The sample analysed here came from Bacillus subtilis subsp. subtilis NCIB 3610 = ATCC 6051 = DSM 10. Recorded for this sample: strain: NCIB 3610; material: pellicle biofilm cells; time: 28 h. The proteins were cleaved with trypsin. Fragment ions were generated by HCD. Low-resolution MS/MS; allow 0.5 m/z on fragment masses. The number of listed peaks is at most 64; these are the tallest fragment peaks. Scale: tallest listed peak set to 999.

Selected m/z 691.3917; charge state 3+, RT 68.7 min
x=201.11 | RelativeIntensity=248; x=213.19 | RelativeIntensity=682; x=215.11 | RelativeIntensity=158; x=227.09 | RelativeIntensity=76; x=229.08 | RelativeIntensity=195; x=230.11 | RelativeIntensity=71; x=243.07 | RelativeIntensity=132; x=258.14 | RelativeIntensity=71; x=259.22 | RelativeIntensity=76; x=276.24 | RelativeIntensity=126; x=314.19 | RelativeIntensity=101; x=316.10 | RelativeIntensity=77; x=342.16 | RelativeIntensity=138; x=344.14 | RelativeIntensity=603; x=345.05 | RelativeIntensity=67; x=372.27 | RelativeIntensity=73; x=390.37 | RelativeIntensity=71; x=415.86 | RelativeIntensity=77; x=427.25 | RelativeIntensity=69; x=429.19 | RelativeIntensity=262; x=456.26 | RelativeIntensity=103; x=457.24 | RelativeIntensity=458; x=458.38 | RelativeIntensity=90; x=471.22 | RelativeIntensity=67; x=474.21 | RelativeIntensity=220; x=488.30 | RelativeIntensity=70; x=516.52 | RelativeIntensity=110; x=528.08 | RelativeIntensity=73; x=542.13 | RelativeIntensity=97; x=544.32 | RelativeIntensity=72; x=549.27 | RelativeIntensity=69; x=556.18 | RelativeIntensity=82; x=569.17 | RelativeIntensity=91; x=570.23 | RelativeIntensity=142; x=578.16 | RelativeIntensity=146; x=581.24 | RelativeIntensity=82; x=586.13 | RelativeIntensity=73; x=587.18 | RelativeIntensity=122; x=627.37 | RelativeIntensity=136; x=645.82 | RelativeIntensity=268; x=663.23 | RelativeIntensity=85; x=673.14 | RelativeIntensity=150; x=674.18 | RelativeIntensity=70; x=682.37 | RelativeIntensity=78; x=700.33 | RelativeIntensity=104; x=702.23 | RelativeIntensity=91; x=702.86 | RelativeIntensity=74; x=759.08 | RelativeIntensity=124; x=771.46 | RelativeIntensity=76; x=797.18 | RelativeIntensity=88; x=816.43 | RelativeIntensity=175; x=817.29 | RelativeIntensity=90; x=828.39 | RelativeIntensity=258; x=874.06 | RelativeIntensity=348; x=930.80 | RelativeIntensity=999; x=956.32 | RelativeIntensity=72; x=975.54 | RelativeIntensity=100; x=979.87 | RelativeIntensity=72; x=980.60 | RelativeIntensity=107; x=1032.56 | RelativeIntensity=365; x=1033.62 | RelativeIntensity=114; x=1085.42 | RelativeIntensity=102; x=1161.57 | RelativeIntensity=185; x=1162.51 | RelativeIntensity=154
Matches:
1. IVLDDLIEEGFGALIK[Butyryl]EK | 25%
2. something else | 75%
Fragment assignments:
m/z 213.19: b2
m/z 258.14: y2-18
m/z 276.24: y2
m/z 456.26: y3-18 or b8^2
m/z 457.24: y3-17
m/z 458.38: y3-17 isotope
m/z 474.21: y3
m/z 488.30: y8^2
m/z 549.27: b10^2
m/z 556.18: b5
m/z 570.23: y4-17
m/z 581.24: y10^2
m/z 587.18: y4
m/z 645.82: y11^2
m/z 682.37: y5-18
m/z 700.33: y5
m/z 702.23: y12^2
m/z 759.08: y13^2
m/z 771.46: y6
m/z 816.43: y14^2
m/z 828.39: y7
m/z 874.06: y15^2
m/z 930.80: y16^2
m/z 975.54: y8
m/z 979.87: y17^2
m/z 1032.56: y9
m/z 1033.62: y9 isotope
m/z 1161.57: y10
m/z 1162.51: y10 isotope